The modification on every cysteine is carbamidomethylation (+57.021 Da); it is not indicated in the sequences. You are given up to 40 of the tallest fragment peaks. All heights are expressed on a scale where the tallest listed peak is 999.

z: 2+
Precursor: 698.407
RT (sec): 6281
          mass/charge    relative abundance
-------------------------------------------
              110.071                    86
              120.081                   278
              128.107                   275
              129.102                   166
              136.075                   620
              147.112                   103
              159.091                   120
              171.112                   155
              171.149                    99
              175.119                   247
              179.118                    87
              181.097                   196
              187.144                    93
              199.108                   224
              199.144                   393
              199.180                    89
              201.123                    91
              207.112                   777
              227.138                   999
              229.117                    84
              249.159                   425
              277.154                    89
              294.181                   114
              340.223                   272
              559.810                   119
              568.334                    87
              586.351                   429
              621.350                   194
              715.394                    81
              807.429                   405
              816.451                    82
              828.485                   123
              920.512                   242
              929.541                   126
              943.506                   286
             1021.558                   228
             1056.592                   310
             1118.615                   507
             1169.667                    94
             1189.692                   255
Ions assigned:
y1+ +K	147.112
y5+	586.351
y6+ +E	715.394
y7+ +I	828.485
y8+ +D	943.506
y9+ +L	1056.592
y10+ +I	1169.667
b2+ +[Acetyl]-IA	227.138
b3+ +I	340.223
b5+ +LD	568.334
y1-H2O+	129.102
b10-H2O+	1118.615
a1+	128.107
a2+	199.144
internal-LD-CO	201.123
internal-LD	229.117
Putative peptide: [Acetyl]-IAILDIEPQTLK, probability 80%; else another sequence or form, probability 20%

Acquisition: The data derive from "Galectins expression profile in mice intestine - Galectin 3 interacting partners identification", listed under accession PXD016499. Species: Mus musculus. The sample: strain: C57BL/6; material: jejunum enterocytes. The sample was digested using trypsin. The fragmentation method was HCD.